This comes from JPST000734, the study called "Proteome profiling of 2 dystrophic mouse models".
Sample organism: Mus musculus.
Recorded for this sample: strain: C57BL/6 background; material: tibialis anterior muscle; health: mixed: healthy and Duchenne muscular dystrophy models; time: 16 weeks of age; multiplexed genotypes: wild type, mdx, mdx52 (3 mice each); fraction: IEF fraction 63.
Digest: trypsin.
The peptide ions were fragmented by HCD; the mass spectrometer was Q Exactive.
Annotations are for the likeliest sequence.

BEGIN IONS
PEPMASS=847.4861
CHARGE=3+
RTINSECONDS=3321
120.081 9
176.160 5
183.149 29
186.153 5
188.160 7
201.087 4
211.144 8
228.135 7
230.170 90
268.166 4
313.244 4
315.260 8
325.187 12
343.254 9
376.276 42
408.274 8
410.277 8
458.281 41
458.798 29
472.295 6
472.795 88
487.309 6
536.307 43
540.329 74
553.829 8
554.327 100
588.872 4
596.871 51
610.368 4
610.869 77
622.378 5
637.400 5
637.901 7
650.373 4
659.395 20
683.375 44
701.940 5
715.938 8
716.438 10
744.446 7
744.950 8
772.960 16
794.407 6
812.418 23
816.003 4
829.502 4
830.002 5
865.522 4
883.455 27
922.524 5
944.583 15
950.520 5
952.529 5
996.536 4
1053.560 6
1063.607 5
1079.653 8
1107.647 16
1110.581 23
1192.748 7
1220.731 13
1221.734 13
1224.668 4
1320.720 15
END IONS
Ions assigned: 120.081 Imm-F, 183.149 int. LP-CO, 201.087 int. AE, 211.144 int. LP, 228.135 int. IGG, 230.170 intact tag, 268.166 int. PIG, 315.260 a1, 325.187 int. PIGG, 343.254 b1, 376.276 y1, 408.274 b3++, 458.281 b2, 472.795 b4++, 487.309 int. K(tmt)E, 536.307 y2, 554.327 b5++, 610.869 b6++, 650.373 int. K(tmt)EY, 659.395 b7++, 683.375 y3, 715.938 b8++, 716.438 b8++ M+1, 744.446 b9++, 744.950 b9++ M+1, 772.960 b10++, 794.407 y4-H2O, 812.418 y4, 829.502 b11++, 830.002 b11++ M+1, 883.455 y5, 944.583 b4, 996.536 y6, 1053.560 y7, 1079.653 a5, 1107.647 b5, 1110.581 y8, 1220.731 b6, 1221.734 b6 M+1, 1320.720 y10
Peptide: (tmt)-LDK(tmt)EYLPIGGLAEFC(cam)K(tmt)
ID confidence: firm
Could also be: -
Mods: a TMT 6/10/11-plex tag on the N-terminus, a TMT 6/10/11-plex tag on K3, carbamidomethylation on C15 and a TMT 6/10/11-plex tag on K16 | Calculated monoisotopic mass: 2539.4329 Da | Precursor error: +1.4 ppm | Intensity explained: 77% | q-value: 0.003 | Species: Mus musculus | Precursor neutral mass: 2539.436 Da | Peptide ends: one end was not made by the enzyme